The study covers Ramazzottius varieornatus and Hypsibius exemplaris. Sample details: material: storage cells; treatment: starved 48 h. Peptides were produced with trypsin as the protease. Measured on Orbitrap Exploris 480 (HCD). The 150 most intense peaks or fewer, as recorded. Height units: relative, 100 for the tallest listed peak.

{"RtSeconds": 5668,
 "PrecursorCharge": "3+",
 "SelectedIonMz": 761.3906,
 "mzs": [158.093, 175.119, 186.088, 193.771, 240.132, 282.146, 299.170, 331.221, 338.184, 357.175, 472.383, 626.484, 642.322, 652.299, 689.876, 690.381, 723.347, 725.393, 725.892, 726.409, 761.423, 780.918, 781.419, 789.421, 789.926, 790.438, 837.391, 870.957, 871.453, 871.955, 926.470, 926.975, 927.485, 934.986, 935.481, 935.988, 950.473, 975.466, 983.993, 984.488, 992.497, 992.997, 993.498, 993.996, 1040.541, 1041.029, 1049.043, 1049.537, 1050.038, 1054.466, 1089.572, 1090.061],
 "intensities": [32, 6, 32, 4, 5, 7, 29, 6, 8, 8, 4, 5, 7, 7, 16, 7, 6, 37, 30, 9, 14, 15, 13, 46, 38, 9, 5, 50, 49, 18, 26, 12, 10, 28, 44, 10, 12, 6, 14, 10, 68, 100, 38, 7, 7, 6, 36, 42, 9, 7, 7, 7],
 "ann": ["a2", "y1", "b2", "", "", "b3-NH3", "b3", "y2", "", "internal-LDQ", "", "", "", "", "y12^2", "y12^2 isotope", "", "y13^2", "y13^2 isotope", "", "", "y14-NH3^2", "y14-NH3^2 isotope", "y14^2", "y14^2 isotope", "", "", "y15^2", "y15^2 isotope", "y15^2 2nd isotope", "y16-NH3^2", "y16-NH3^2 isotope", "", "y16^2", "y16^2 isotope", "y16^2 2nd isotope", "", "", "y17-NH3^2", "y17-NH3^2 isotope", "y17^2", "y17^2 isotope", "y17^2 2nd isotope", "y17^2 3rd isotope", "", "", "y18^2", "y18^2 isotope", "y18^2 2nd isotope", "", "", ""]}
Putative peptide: NALDQYQATNVAISFVSERR (probable)
PTMs: none
Formula: C98H156N30O33
Cleavages seen: 9 of 19
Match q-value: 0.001
Protein: SEA domain-containing protein (RvY_16129-2, A0A1D1VXD7)
Location: 58-77
Species: Ramazzottius varieornatus
Precursor neutral mass: 2281.150 Da
Stretches of unproven order: N1-A2, T9-E18